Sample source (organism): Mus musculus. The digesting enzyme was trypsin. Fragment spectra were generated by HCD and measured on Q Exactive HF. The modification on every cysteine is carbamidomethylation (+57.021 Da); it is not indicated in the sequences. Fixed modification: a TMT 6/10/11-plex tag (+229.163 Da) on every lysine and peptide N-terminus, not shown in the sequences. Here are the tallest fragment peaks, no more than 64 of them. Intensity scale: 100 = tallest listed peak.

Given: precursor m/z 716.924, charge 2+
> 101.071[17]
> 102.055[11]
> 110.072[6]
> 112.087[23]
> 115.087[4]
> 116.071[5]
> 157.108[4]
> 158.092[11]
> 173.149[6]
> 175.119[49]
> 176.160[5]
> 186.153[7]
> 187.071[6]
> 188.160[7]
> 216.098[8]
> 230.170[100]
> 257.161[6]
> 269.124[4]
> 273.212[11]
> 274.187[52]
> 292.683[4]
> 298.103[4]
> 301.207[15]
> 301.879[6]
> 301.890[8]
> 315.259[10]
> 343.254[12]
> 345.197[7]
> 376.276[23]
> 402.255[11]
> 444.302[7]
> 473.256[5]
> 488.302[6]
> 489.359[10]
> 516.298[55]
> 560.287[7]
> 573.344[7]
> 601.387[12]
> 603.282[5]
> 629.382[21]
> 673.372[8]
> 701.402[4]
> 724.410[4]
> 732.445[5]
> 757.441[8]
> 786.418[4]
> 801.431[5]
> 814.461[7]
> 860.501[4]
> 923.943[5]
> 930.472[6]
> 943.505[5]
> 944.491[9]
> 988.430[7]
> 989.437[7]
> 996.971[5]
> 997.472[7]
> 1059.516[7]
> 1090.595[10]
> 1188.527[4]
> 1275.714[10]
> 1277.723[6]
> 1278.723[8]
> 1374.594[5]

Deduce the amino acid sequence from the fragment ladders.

From precursor m/z 716.924 and charge 2+, the neutral mass comes to 1431.833 Da.

Here is the y series, read from the C-terminus and starting from water plus a proton (19.018):
y1 376.276: +357.258 = K(+229.16)
y2 489.359: +113.083 = L/I
y4 732.445: +243.086 = a gap, perhaps D + Q, or E + N, or G + W
y5 860.501: +128.056 = Q
y7 1090.595: +230.094 = a gap, perhaps E + T, or M + V
Gap between the last y ion and the whole peptide (MH+): 342.25 = L/I with the terminal +229.16

b ions read from the N-terminal end; the starting point is a proton (1.007):
b1 343.254: +342.247 = L/I with the terminal +229.16
b2 444.302: +101.048 = T
b3 573.344: +129.042 = E
b4 701.402: +128.058 = Q
b6 944.491: +243.089 = a gap, perhaps D + Q, or E + N, or G + W
Step from the last b ion to MH+ less water: 470.34 = a gap, perhaps K(+229.16) + L/I

Sequence with mass gaps: LTEQ[243.089 Da]LK. Mass does not tell L from I, so L stands for either.

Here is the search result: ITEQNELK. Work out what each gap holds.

NE accounts for the 243.089 gap (calc. 243.086).
Calculated mass 1431.834 Da; observed 1431.833 Da.

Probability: 99%
Fragment annotation:
230.170 → intact tag
376.276 → y1+
101.071 → imm(Q)
343.254 → b1+
102.055 → imm(E)
315.259 → a1+
1090.595 → y7+
489.359 → y2+
944.491 → b6+
444.302 → b2+
573.344 → b3+
732.445 → y4+
701.402 → b4+
860.501 → y5+